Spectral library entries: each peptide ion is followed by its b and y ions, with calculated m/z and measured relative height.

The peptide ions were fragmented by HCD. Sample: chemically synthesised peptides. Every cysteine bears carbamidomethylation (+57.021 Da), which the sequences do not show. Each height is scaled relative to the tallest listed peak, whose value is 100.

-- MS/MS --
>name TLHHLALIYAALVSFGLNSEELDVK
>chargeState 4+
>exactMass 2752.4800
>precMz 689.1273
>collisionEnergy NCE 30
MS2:
(147.113, 16) <y(1)>
(215.139, 3) <b(2)>
(245.132, 3) <b(4) 2+>
(246.181, 17) <y(2)>
(337.193, 7) <b(6) 2+>
(361.208, 12) <y(3)>
(393.735, 12) <b(7) 2+>
(450.277, 24) <b(8) 2+>
(474.292, 12) <y(4)>
(531.808, 34) <b(9) 2+>
(567.327, 80) <b(10) 2+>
(602.341, 4) <b(5)>
(602.846, 100) <b(11) 2+>
(603.335, 58) <y(5)>
(625.817, 3) <y(11) 2+>
(659.388, 34) <b(12) 2+>
(673.378, 19) <b(6)>
(708.922, 10) <b(13) 2+>
(732.377, 18) <y(6)>
(752.438, 8) <b(14) 2+>
(786.462, 34) <b(7)>
(819.409, 29) <y(7)>
(854.483, 8) <b(16) 2+>
(899.546, 32) <b(8)>
(933.452, 38) <y(8)>
(1046.536, 10) <y(9)>
(1062.609, 9) <b(9)>
(1103.558, 26) <y(10)>
(1133.647, 10) <b(10)>
(1204.684, 13) <b(11)>
(1250.626, 4) <y(11)>
(1317.768, 3) <b(12)>
(1337.658, 11) <y(12)>

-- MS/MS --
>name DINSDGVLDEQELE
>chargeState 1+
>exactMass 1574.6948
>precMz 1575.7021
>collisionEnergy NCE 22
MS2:
(430.193, 3) <b(4)>
(518.246, 8) <y(4)>
(545.220, 4) <b(5)>
(602.242, 7) <b(6)>
(647.288, 4) <y(5)>
(701.310, 57) <b(7)>
(762.315, 10) <y(6)>
(814.394, 56) <b(8)>
(875.399, 69) <y(7)>
(929.421, 36) <b(9)>
(974.468, 6) <y(8)>
(1031.489, 36) <y(9)>
(1058.464, 63) <b(10)>
(1146.516, 12) <y(10)>
(1186.522, 52) <b(11)>
(1233.548, 20) <y(11)>
(1315.565, 100) <b(12)>
(1347.591, 26) <y(12)>
(1428.649, 79) <b(13)>

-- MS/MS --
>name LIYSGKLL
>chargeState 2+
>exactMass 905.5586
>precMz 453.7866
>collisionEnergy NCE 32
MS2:
(132.102, 13) <y(1)>
(227.175, 71) <b(2)>
(245.186, 11) <y(2)>
(331.697, 2) <b(6) 2+>
(340.703, 5) <y(6) 2+>
(373.281, 22) <y(3)>
(388.239, 3) <b(7) 2+>
(390.239, 3) <b(3)>
(430.302, 36) <y(4)>
(477.271, 2) <b(4)>
(517.334, 57) <y(5)>
(662.387, 31) <b(6)>
(680.398, 100) <y(6)>
(775.471, 5) <b(7)>
(793.482, 11) <y(7)>

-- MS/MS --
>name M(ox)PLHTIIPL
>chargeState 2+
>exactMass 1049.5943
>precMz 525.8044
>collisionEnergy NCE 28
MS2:
(132.102, 2) <y(1)>
(229.155, 100) <y(2)>
(342.239, 3) <y(3)>
(355.189, 3) <b(6) 2+>
(411.731, 2) <b(7) 2+>
(460.257, 1) <b(8) 2+>
(495.238, 3) <b(4)>
(596.286, 5) <b(5)>
(709.370, 18) <b(6)>
(822.454, 54) <b(7)>

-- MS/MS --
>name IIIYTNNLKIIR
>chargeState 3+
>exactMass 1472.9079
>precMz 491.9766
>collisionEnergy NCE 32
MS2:
(175.119, 14) <y(1)>
(227.175, 47) <b(2)>
(288.203, 10) <y(2)>
(340.259, 2) <b(3)>
(378.758, 4) <y(6) 2+>
(401.287, 19) <y(3)>
(435.780, 15) <y(7) 2+>
(486.303, 64) <y(8) 2+>
(529.382, 23) <y(4)>
(567.835, 100) <y(9) 2+>
(624.377, 64) <y(10) 2+>
(642.466, 14) <y(5)>
(680.919, 6) <y(11) 2+>
(756.509, 15) <y(6)>
(870.552, 27) <y(7)>
(971.600, 59) <y(8)>
(1134.663, 17) <y(9)>